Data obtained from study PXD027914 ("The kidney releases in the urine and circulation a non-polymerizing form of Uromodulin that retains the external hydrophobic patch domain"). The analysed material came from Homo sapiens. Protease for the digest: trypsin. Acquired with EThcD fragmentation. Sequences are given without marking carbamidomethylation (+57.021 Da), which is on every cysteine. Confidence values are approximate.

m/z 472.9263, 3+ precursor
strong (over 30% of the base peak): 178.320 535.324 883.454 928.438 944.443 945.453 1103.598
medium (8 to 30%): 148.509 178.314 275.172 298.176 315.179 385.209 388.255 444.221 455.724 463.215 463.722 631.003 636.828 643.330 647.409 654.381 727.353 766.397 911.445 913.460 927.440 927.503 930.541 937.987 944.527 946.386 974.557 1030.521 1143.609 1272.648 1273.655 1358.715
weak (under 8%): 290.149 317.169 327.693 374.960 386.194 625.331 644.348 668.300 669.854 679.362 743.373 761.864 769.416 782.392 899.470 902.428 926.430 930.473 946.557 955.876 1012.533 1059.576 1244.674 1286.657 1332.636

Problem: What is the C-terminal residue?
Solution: Lysine (K).

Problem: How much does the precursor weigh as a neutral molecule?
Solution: It is 1415.757 Da, since (m/z − 1.00728) × 3 gives that value.

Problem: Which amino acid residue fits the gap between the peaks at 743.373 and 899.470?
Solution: Observed 156.097, residue mass 156.101, matched to arginine (R).

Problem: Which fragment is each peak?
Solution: c2 275.172; z3 315.179; c3 388.255; z4 444.221; c4 535.324; z10²⁺ 636.828; c10²⁺ 644.348; z6 727.353; y6 743.373; z7 883.454; y7 899.470; c7 974.557; z8 1030.521; c8 1103.598; z9 1143.609; z10 1272.648; z10+H 1273.655

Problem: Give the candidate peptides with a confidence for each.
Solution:
1. KEIFRWPESPK 0.99

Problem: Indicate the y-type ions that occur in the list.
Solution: y6 and y7.

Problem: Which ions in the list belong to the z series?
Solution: z3, z4, z6, z7, z8, z9 and z10.

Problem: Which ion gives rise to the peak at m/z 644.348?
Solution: The peak at m/z 644.348 is c10²⁺: the first 10 residues (KEIFRWPESP), charge 2+.

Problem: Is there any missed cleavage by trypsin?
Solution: The enzyme failed to cut after K1 and R5, giving a count of 2.